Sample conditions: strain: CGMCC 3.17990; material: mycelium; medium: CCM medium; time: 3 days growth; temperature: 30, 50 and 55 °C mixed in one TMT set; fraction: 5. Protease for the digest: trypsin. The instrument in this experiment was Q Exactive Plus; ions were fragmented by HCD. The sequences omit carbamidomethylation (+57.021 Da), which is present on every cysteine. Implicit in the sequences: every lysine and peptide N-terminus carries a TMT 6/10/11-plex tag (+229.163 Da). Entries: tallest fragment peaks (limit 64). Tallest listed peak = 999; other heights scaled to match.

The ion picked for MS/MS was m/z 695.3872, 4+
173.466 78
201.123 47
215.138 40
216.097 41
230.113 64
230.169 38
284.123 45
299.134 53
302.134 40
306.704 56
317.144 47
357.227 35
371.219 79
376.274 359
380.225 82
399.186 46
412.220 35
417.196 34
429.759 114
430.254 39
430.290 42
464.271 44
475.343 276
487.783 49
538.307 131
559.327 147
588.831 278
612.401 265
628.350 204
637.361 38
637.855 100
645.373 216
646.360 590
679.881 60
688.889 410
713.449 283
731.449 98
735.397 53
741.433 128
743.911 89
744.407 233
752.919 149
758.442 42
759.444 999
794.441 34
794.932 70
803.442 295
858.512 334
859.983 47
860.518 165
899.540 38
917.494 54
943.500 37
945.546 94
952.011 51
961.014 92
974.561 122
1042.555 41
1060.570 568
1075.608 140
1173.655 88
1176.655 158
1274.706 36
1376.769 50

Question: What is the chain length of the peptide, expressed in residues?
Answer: Residue count: 21.

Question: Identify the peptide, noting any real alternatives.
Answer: TVESIVSDLTQSLTTNFTHVK
Conf.: confident

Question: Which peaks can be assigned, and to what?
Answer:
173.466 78 ?
201.123 47 internal SI
215.138 40 internal LT
216.097 41 internal QS
230.113 64 internal TQ
230.169 38 cleaved tag
284.123 45 internal VSD-18
299.134 53 internal TQS-18
302.134 40 internal VSD
306.704 56 y3^2+
317.144 47 internal TQS
357.227 35 y4^2+
371.219 79 ?
376.274 359 y1
380.225 82 ?
399.186 46 ?
412.220 35 ?
417.196 34 internal SDLT
429.759 114 ?
430.254 39 ?
430.290 42 b2
464.271 44 ?
475.343 276 y2
487.783 49 y6^2+
538.307 131 y7^2+
559.327 147 b3
588.831 278 y8^2+
612.401 265 y3
628.350 204 b4-18
637.361 38 ?
637.855 100 ?
645.373 216 y9^2+
646.360 590 b4
679.881 60 y10-18^2+
688.889 410 y10^2+
713.449 283 y4
731.449 98 a5
735.397 53 ?
741.433 128 b5-18
743.911 89 y11-18^2+
744.407 233 y11-17^2+
752.919 149 y11^2+
758.442 42 ?
759.444 999 b5
794.441 34 y12-18^2+
794.932 70 y12-17^2+
803.442 295 y12^2+
858.512 334 b6
859.983 47 y13^2+
860.518 165 y5
899.540 38 ?
917.494 54 y14^2+
943.500 37 ?
945.546 94 b7
952.011 51 y15-18^2+
961.014 92 y15^2+
974.561 122 y6
1042.555 41 b8-18
1060.570 568 b8
1075.608 140 y7
1173.655 88 b9
1176.655 158 y8
1274.706 36 b10
1376.769 50 y10